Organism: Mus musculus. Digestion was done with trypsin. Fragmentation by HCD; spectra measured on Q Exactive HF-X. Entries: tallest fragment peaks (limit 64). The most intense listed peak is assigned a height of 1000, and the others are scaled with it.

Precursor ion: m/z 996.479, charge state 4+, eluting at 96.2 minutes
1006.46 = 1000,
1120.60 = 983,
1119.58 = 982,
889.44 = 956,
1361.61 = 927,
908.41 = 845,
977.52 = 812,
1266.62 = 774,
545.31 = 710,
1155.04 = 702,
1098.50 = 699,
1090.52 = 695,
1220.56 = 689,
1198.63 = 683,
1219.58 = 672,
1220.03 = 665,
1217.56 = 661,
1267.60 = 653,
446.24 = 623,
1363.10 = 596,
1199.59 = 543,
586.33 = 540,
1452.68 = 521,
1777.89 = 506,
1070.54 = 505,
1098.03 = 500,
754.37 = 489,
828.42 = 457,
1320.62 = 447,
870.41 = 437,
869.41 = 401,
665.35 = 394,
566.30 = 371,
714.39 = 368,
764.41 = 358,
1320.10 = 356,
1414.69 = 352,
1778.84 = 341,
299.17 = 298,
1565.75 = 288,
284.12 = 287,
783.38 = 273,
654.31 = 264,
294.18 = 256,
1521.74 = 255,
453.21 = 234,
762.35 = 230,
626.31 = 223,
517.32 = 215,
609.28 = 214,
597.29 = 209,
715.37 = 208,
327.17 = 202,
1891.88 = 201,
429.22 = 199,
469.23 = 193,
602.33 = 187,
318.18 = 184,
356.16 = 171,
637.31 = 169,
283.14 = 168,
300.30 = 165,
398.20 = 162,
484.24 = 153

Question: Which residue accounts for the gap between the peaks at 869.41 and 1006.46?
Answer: The spacing comes out at 137.05. That corresponds to histidine (H), residue mass 137.06.

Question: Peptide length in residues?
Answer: Residue count: 35.

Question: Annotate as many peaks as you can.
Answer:
* 1006.46 = y9
* 889.44 = y15^2
* 1266.62 = y11
* 545.31 = b5
* 1155.04 = y20^2
* 1198.63 = b11
* 1267.60 = y22-NH3^2
* 446.24 = b4
* 1452.68 = y12
* 1777.89 = y15
* 1070.54 = b10
* 754.37 = y7
* 828.42 = b8
* 870.41 = y8 M+1
* 869.41 = y8
* 1414.69 = b13-H2O
* 299.17 = internal VAQ
* 1565.75 = y13
* 284.12 = internal GPE
* 783.38 = y13^2
* 294.18 = y2
* 626.31 = y6
* 517.32 = a5
* 609.28 = y6-NH3
* 597.29 = internal PEIEQ
* 1891.88 = y16
* 429.22 = b4-NH3
* 469.23 = internal PEIE
* 602.33 = b6
* 318.18 = b3

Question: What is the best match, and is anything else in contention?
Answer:
#1 FVAQVGPEIEQFSIENSTDNPDLWFLHDQSSSAFK - 0.99

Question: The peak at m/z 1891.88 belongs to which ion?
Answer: The peak at m/z 1891.88 belongs to y16, i.e. the last 16 residues (NPDLWFLHDQSSSAFK), charge 1+.

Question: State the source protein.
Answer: SURP and G-patch domain-containing protein 2 (Sugp2, Q8CH09), residues 777 to 811.